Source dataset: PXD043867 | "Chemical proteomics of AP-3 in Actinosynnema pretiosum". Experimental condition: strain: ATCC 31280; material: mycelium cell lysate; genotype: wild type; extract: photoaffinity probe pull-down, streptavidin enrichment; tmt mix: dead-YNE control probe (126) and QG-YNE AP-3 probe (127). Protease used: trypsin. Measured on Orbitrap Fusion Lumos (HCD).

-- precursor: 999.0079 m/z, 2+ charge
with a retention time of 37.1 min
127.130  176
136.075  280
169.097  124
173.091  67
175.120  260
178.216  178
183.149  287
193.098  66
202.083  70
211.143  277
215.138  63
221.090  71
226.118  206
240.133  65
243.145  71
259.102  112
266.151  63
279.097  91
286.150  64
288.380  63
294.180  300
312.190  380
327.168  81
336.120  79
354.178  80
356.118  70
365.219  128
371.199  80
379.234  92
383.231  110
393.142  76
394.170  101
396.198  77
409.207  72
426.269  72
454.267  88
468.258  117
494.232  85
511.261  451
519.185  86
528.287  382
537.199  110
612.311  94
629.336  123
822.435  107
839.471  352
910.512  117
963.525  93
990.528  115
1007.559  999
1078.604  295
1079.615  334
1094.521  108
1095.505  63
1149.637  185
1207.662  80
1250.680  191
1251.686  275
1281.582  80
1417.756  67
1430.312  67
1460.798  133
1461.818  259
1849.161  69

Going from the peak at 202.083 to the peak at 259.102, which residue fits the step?
The spacing comes out at 57.019. That corresponds to glycine (G), residue mass 57.021.

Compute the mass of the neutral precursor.
The value is 1996.001 Da, the product of (m/z − 1.00728) and 2.

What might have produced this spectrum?
SGGGYDPLTAAPAPITPQQR
Estimated confidence: 99%

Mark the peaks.
175.120 -> y1+ +R, 528.287 -> y4+ +PQQ, 629.336 -> y5+ +T, 839.471 -> y7+ +PI, 910.512 -> y8+ +A, 1007.559 -> y9+ +P, 1078.604 -> y10+ +A, 1149.637 -> y11+ +A, 1250.680 -> y12+ +T, 1460.798 -> y14+ +PL, 202.083 -> b3+ +SGG, 259.102 -> b4+ +G, 537.199 -> b6+ +YD, 286.150 -> y2-NH3+, 511.261 -> y4-NH3+, 612.311 -> y5-NH3+, 822.435 -> y7-NH3+, 990.528 -> y9-NH3+, 519.185 -> b6-H2O+, 169.097 -> internal AP, 173.091 -> internal TA, 183.149 -> internal PL-CO, 193.098 -> internal GY-CO, 211.143 -> internal PL, 215.138 -> internal LT, 221.090 -> internal GY, 226.118 -> internal PQ, 240.133 -> internal AAP, 266.151 -> internal PAP, 279.097 -> internal YD, 294.180 -> internal PLT-H2O, 312.190 -> internal PLT, 327.168 -> internal TPQ, 336.120 -> internal GYD, 354.178 -> internal PQQ, 379.234 -> internal PAPI, 383.231 -> internal PLTA, 393.142 -> internal GGYD, 454.267 -> internal PLTAA, 136.075 -> immonium Y, 1079.615 -> y10+ iso1, 1251.686 -> y12+ iso1

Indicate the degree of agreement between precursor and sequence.
-0.1 ppm, based on a calculated m/z of 999.0080.

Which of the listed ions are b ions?
b3, b4 and b6.

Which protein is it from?
Aspartate--tRNA(Asp/Asn) ligase (aspS, A0AA45R6E3), residues 558 to 577.

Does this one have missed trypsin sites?
None present.